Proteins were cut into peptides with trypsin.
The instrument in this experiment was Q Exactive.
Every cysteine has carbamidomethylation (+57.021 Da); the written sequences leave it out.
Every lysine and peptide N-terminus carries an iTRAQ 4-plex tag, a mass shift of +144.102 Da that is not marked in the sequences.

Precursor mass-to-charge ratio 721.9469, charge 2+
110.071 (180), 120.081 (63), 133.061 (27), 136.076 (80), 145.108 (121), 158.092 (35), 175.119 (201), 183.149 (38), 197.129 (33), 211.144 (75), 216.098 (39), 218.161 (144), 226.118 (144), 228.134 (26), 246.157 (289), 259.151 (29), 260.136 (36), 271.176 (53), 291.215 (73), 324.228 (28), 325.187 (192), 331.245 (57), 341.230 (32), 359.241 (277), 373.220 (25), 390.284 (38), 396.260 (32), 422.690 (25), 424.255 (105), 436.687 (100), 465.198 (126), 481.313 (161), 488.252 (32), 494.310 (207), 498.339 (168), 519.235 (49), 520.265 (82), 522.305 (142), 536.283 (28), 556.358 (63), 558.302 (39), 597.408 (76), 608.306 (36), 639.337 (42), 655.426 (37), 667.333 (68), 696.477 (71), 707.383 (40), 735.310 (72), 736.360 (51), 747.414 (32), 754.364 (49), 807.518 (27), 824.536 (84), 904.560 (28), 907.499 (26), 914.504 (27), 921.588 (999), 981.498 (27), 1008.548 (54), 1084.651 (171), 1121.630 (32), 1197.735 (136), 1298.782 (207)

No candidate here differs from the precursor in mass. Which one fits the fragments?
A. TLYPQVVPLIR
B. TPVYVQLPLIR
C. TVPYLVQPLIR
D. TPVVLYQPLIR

Choice A (TLYPQVVPLIR).

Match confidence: confident
Interpreted peaks: y8 = 921.588, b1 = 246.157, b2 = 359.241, a3 = 494.310, y1 = 175.119, int(PQV) = 325.187, y9 = 1084.651, y4 = 498.339, y4-NH3 = 481.313, int(PQ) = 226.118, a1 = 218.161, b3 = 522.305, y10 = 1197.735, whole tag = 145.108, int(PQVV) = 424.255, y7 = 824.536, Y immonium = 136.076, y5 = 597.408, int(PL) = 211.144, y6 = 696.477, a2 = 331.245, y2-NH3 = 271.176, int(PL-CO) = 183.149, y1-NH3 = 158.092, int(VP) = 197.129, int(YPQV) = 488.252, b5 = 747.414, b2-H2O = 341.230, y8-NH3 = 904.560, int(PLI) = 324.228, int(QV) = 228.134